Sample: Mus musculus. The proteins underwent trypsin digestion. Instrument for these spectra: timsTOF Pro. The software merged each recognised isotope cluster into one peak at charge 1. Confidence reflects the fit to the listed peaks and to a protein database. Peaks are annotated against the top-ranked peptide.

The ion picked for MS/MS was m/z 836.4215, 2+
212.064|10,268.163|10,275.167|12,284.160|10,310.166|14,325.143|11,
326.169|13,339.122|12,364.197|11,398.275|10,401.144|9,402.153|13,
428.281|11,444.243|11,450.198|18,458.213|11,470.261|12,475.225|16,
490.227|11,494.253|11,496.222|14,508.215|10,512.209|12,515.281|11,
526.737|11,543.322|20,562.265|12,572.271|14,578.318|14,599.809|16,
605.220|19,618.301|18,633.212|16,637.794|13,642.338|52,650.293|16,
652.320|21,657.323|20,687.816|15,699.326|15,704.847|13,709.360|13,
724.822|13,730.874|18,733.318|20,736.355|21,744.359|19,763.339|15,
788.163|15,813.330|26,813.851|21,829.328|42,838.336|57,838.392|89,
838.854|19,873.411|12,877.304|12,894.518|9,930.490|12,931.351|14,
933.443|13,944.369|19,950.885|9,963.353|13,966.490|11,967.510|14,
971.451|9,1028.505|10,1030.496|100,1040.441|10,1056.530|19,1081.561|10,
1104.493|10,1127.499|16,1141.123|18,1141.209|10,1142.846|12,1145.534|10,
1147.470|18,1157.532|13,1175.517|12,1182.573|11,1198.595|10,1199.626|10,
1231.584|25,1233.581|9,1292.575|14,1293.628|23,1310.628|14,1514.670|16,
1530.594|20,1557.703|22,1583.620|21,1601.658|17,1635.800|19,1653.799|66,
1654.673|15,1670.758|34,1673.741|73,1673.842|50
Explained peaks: {"y5": 543.322, "y9": 933.443, "y10": 1030.496, "y14++": 687.816, "y15++": 744.359, "b7": 642.338, "y10-CH4SO": 966.490, "y12-CH4SO": 1182.573, "y14-CH4SO": 1310.628}
Candidate: ALIGATDPGDAM[Oxidation]PGTIR - 90%
PTMs: oxidation on M12; Formula: C70H118N20O25S; Theoretical neutral mass: 1670.8298 Da; Precursor mass error: -0.8 ppm; Share of listed intensity explained: 14%; Bonds covered: 5 of 16; Order not shown by the fragments: A1-L2, G4-D7, G9-M12, P13-R17